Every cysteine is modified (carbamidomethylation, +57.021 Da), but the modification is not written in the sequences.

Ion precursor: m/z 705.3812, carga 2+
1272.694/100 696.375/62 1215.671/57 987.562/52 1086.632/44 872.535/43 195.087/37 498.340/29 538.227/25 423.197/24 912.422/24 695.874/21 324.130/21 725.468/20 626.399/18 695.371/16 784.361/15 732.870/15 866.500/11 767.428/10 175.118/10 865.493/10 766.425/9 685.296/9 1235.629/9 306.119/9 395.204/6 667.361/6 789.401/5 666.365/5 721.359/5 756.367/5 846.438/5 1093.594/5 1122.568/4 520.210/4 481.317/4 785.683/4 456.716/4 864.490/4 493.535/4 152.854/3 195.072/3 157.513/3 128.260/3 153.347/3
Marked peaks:
175.118 y1 +R
498.340 y4 +PLL
626.399 y5 +Q
725.468 y6 +V
872.535 y7 +F
987.562 y8 +D
1086.632 y9 +V
1215.671 y10 +E
1272.694 y11 +G
195.087 b2 +HG
324.130 b3 +E
423.197 b4 +V
538.227 b5 +D
685.296 b6 +F
784.361 b7 +V
912.422 b8 +Q
456.716 b8++
1122.568 b10 +PL
1235.629 b11 +L
481.317 y4-NH3
306.119 b3-H2O
520.210 b5-H2O
395.204 a4
756.367 a7
696.375 parent-H2O++
Possible peptides: {"HGEVDFVQPLLR": "confident"}
Molecular formula: C64H100N18O18 | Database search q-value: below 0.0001

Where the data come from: The sample comes from Ferrimicrobium acidiphilum DSM 19497. Sample conditions: strain: DSM 19497; material: cells. Proteolysis: trypsin. Precursors were fragmented using HCD; instrument: Orbitrap Fusion.